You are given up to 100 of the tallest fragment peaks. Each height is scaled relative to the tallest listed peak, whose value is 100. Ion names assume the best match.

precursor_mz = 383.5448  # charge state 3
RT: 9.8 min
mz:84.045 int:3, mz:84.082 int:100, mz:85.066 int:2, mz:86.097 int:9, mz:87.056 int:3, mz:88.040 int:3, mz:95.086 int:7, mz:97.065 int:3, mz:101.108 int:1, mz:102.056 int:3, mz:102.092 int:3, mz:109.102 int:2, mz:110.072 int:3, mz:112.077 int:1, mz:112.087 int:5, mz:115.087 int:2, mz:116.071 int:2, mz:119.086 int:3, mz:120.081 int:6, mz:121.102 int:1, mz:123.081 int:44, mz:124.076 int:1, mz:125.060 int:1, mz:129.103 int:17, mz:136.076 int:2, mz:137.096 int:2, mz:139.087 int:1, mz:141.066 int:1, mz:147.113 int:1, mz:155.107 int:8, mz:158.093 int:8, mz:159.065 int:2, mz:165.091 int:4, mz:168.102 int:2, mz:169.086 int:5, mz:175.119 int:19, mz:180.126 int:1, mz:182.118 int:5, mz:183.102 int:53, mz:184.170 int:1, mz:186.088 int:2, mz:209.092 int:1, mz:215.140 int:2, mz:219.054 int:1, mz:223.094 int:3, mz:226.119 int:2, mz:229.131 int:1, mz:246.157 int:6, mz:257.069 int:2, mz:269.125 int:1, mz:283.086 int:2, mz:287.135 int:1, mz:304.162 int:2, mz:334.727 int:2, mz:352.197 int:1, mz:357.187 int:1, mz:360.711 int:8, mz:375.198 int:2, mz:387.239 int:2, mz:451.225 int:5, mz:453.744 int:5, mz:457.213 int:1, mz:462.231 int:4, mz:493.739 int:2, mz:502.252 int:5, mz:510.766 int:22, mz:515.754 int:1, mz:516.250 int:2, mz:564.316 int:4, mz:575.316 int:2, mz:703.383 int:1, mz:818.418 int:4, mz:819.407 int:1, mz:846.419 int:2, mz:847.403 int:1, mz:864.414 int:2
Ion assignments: y1 at 175.119, y2 at 304.162, y3(2+) at 226.119, y4 at 564.316, y5(2+) at 360.711, y7(2+) at 453.744, y8(2+) at 510.766, y1-17 at 158.093, y2-17 at 287.135, y5-17 at 703.383, y5-17(2+) at 352.197, y6-17 at 818.418, y8-17(2+) at 502.252, a1 at 101.108, NADR internal at 457.213, E-18 immonium at 84.045, K-17 immonium at 84.082, L/I immonium at 86.097, N immonium at 87.056, D immonium at 88.040, E immonium at 102.056, R-17 immonium at 112.087, F immonium at 120.081
Best hit: KNADRLFER
Match confidence: very strong
Also possible: none
Modifications: none
Formula: C49H81N17O15
Theoretical neutral mass: 1147.6098 Da
Explained intensity: 48%
Neutral mass: 1147.613 Da
Order not shown by the fragments: A3-D4

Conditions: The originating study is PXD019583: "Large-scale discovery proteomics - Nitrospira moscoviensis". Material from Nitrospira moscoviensis was analysed. Sample details: strain: M-1; genome: NZ_CP011801.1; material: cells; medium: NOB mineral salts medium with nitrite; setting: membrane bioreactor, steady state; extract: membrane protein fraction (DDM solubilised). The digest was prepared with trypsin. What were the spectra measured on? Q Exactive.